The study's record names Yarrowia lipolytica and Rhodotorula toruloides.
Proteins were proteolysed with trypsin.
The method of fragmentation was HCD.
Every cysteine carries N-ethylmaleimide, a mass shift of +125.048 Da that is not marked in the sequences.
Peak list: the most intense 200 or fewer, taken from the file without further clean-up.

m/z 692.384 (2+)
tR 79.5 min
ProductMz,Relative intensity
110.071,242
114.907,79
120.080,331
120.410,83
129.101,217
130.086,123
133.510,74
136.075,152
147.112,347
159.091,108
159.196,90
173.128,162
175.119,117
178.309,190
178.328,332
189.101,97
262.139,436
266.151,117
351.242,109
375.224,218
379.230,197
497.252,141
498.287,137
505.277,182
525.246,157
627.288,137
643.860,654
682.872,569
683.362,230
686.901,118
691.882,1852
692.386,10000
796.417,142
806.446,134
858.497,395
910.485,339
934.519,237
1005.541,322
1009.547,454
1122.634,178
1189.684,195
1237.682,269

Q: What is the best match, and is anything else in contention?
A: PPAIAQFANVLDK
Assignment confidence: very high

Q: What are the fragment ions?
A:
| m/z | ion |
|---|---|
| 120.08 | imm(F) |
| 129.10 | y_1-H2O |
| 130.09 | y_1-NH3 |
| 147.11 | y_1 |
| 262.14 | y_2 |
| 266.15 | b_3 |
| 351.24 | a_4 |
| 375.22 | y_3 |
| 379.23 | b_4 |
| 643.86 | y_12++ |
| 692.39 | p++ |
| 806.45 | y_7 |
| 910.49 | b_9 |
| 934.52 | y_8 |
| 1005.54 | y_9 |
| 1009.55 | b_10 |
| 1122.63 | b_11 |
| 1189.68 | y_11 |
| 1237.68 | b_12 |